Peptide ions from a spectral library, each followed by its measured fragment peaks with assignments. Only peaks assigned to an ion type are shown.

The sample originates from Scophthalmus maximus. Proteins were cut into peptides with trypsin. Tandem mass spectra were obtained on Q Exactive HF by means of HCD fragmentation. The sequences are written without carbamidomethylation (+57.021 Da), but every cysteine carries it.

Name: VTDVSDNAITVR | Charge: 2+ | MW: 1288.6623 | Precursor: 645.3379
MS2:
173.128	3032 = a_2
175.119	1147 = y_1
183.112	555 = b_2-H2O
187.108	1514 = internal VS
189.087	201 = internal TD-CO
201.124	2294 = b_2
215.103	309 = internal DV
217.082	844 = internal TD
274.187	200 = y_2
288.157	179 = a_3
298.140	2174 = b_3-H2O
302.136	160 = internal DVS
316.150	3582 = b_3
375.235	1498 = y_3
387.224	1132 = a_4
403.181	168 = internal TDVS
415.220	285 = b_4
488.323	822 = y_4
502.252	183 = b_5
559.356	810 = y_5
586.799	187 = y_11-H2O²⁺
595.806	218 = y_11²⁺
596.310	226 = y_11²⁺ iso1
636.822	247 = prec-NH3²⁺
673.401	1582 = y_6
771.408	135 = y_7-NH3
788.427	2156 = y_7
857.449	280 = y_8-H2O
875.458	10000 = y_8
957.507	139 = y_9-NH3
974.526	2512 = y_9
1071.544	148 = y_10-H2O
1072.535	247 = y_10-NH3
1089.554	5737 = y_10
1172.585	161 = y_11-H2O
1190.599	1248 = y_11
Estimated probability: 0.99